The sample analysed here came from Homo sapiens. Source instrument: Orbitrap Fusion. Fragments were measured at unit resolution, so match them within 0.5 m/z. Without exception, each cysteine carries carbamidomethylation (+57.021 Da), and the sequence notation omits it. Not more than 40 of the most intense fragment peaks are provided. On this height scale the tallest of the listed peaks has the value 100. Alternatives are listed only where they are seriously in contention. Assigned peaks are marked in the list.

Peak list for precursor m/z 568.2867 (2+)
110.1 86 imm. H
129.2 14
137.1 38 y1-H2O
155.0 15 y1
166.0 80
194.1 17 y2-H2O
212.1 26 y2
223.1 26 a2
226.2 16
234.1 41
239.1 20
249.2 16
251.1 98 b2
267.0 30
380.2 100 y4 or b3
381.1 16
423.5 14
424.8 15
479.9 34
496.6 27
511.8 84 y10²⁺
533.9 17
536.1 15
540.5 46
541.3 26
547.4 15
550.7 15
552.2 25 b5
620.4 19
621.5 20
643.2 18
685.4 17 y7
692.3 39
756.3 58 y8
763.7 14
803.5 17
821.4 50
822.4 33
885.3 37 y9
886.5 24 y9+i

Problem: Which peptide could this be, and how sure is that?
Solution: IHEATGM(ox)PAGK(+8)
Confidence: 99%
Runners-up: -

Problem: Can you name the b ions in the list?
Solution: b2 and b5.

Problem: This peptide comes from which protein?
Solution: Splicing factor 3A subunit 1 (SF3A1, Q15459), residues 744 to 754.